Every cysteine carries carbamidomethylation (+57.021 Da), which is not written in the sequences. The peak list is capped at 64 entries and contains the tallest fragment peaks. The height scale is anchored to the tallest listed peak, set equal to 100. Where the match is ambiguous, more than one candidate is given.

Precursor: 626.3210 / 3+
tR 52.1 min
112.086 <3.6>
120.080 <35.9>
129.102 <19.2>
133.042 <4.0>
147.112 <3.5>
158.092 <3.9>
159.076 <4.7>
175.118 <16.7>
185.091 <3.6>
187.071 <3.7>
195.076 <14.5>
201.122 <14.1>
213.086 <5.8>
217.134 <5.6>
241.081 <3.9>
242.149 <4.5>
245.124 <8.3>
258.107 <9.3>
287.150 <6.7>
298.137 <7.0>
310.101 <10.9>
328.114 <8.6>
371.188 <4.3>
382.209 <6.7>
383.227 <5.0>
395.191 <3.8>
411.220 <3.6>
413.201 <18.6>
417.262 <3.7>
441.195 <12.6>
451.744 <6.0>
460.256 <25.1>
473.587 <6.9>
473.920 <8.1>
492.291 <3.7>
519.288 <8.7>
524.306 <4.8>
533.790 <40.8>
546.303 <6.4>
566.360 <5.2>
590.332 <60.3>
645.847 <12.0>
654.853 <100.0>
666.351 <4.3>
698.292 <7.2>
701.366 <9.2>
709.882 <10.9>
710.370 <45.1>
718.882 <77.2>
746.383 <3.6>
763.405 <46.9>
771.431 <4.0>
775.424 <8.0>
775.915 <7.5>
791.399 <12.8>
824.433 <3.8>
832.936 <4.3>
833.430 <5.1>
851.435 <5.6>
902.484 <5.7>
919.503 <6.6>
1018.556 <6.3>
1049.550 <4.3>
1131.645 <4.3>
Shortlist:
  (-18.01)-ETDLQELFRPFGSISR: moderate, 75%
Fragment assignments: 175.118 = y1, 519.288 = y5, 666.351 = y6, 763.405 = y7, 382.209 = y7 2+, 919.503 = y8, 460.256 = y8 2+, 533.790 = y9 2+, 590.332 = y10 2+, 654.853 = y11 2+, 718.882 = y12 2+, 775.424 = y13 2+, 832.936 = y14 2+, 213.086 = b2, 328.114 = b3, 441.195 = b4, 698.292 = b6, 158.092 = y1-NH3, 245.124 = y2-NH3, 746.383 = y7-NH3, 902.484 = y8-NH3, 451.744 = y8-NH3 2+, 1049.550 = y9-NH3, 645.847 = y11-H2O 2+, 709.882 = y12-H2O 2+, 710.370 = y12-NH3 2+, 195.076 = b2-H2O, 310.101 = b3-H2O, 185.091 = a2, 413.201 = a4, 201.122 = internal-SI, 242.149 = internal-LQ, 258.107 = internal-QE, 371.188 = internal-LQE, 417.262 = internal-LFR, 546.303 = internal-ELFR, 112.086 = R-NH3 immonium, 120.080 = F immonium

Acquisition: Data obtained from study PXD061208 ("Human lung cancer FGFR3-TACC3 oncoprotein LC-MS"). Species: Homo sapiens. RIPA lysis, anti-FLAG M2 bead immunoprecipitation, FASP trypsin digestion; nanoLC (C18, 60 min gradient) on Orbitrap Exploris 480 with FAIMS (-40/-60 V), DDA HCD, label-free. Digestion protease: trypsin. Peptides were fragmented with HCD and the spectra were recorded on Orbitrap Exploris 480.